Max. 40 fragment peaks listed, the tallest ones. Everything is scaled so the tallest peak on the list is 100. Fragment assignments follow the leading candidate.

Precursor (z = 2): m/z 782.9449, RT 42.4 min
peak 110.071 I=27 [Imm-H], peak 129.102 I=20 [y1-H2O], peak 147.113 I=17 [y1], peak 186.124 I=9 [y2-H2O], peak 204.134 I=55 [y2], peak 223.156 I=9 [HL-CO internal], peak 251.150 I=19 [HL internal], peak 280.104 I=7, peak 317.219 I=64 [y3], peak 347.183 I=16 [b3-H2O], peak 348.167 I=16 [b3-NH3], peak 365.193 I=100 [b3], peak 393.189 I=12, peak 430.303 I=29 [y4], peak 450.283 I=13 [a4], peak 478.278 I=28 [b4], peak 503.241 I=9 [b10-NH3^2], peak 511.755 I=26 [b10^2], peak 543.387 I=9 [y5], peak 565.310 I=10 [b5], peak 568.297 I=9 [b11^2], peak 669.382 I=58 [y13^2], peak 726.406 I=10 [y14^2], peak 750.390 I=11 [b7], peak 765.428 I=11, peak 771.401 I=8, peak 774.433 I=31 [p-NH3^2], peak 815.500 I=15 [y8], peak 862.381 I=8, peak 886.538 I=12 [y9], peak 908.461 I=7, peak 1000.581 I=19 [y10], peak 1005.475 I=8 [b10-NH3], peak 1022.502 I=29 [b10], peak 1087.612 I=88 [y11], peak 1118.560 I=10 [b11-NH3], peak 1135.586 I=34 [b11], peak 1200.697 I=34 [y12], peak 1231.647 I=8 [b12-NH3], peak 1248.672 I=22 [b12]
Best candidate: LNHLSNASNALILGK
Reliability: near certain
Protein match: Cysteine synthase (cysK, A0AA86E2W3); Location: 18-32; Species: Sulfurospirillum multivorans; Measured neutral mass: 1563.875 Da; Residues the ladder does not order: S8-A10

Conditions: Species listed for the study: Sulfurospirillum multivorans and Sulfurospirillum cavolei NBRC 109482. Recorded for this sample: material: cells; extract: crude extract, short SDS gel cleanup. The protease used was trypsin. Instrument used: Orbitrap Fusion. Fragmentation used: HCD.